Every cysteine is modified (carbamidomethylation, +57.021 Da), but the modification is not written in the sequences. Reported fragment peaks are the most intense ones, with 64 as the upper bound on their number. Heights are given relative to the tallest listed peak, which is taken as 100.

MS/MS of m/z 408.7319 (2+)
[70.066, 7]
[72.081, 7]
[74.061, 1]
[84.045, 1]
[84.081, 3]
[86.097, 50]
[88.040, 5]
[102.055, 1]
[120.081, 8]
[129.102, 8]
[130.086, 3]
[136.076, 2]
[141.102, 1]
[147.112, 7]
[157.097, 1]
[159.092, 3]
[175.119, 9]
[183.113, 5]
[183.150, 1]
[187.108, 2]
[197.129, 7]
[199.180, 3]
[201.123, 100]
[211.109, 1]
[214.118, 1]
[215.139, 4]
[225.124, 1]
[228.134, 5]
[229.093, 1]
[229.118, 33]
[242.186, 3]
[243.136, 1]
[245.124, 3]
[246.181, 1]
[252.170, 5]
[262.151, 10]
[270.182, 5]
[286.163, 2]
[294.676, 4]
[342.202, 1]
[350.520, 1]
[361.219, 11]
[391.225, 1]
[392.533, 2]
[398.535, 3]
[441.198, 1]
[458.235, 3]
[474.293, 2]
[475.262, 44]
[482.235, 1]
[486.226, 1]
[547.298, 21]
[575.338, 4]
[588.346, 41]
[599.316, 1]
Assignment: DLLNVSR
How sure: secure, 98%
Mods: none
Formula: C34H61N11O12
Theoretical neutral mass: 815.4501 Da
Matched intensity: 73%
Backbone bonds with an ion: 5 of 6
Precursor neutral mass: 815.449 Da
Order not fixed by the main ion series: D1-L2
Assigned peaks: 72.081 -> imm(V), 86.097 -> imm(L/I), 88.040 -> a1, 175.119 -> y1, 187.108 -> int(VS), 201.123 -> a2, 211.109 -> b2-H2O, 214.118 -> int(NV), 228.134 -> int(LN), 229.118 -> b2, 245.124 -> y2-NH3, 262.151 -> y2, 286.163 -> y5-NH3²⁺, 294.676 -> y5²⁺, 342.202 -> b3, 361.219 -> y3, 458.235 -> y4-NH3, 475.262 -> y4, 588.346 -> y5

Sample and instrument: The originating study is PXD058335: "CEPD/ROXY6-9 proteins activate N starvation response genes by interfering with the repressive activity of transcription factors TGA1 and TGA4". Sample source (organism): Arabidopsis thaliana. Recorded for this sample: strain: Col-0; material: root; treatment: biotin 150 µM, 1 h; extract: streptavidin pull-down of biotinylated proteins. The protein sample was treated with trypsin for digestion. MS/MS acquired on Q Exactive HF. Multiply charged fragments may be listed at their singly charged m/z, since the data were charge-deconvoluted.